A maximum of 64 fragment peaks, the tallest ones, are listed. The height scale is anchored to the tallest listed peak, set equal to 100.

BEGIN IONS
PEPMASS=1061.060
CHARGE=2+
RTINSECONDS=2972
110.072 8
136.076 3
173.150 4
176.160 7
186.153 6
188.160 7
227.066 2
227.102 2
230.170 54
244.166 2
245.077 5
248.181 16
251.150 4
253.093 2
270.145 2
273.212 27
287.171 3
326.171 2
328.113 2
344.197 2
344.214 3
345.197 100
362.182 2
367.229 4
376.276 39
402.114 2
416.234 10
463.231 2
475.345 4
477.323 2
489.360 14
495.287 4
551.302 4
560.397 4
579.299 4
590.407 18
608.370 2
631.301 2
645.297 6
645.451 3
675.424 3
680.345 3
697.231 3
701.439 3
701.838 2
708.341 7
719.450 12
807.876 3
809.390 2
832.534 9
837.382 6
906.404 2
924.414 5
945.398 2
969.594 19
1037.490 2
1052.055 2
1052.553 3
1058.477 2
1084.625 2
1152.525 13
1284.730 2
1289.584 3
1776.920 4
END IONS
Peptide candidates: {"(tmt)-N(deam)AYEESLDHLETLK(tmt)": "high"}
Modified residues: a TMT 6/10/11-plex tag on the N-terminus, deamidation on N1 and a TMT 6/10/11-plex tag on K14 | Formula: C88[13C]8H151N19[15N]2O32 | Share of listed intensity explained: 74% | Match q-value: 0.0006 | Protein: Myosin-1 (Myh1, Q5SX40) | Measured neutral mass: 2120.105 Da | Stretches of unproven order: none
What each peak is: {"376.276": "y1 +K(tmt)", "489.360": "y2 +L", "590.407": "y3 +T", "719.450": "y4 +E", "832.534": "y5 +L", "969.594": "y6 +H", "1084.625": "y7 +D", "1284.730": "y9 +SL", "1776.920": "y13", "345.197": "b1 +(tmt)-N(deam)", "416.234": "b2 +A", "579.299": "b3 +Y", "708.341": "b4 +E", "837.382": "b5 +E", "924.414": "b6 +S", "1037.490": "b7 +L", "1152.525": "b8 +D", "1289.584": "b9 +H", "645.297": "b9^2+", "701.838": "b10^2+ +L", "701.439": "y4-H2O", "906.404": "b6-H2O", "807.876": "b12-H2O^2+", "551.302": "a3", "680.345": "a4", "809.390": "a5", "1052.055": "precursor-H2O^2+", "1052.553": "precursor-NH3^2+", "251.150": "internal HL", "253.093": "internal DH", "110.072": "Imm-H", "136.076": "Imm-Y", "230.170": "intact tag"}

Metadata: The sample derives from Mus musculus. Digestion protease: trypsin. Run on Q Exactive, fragmented with HCD.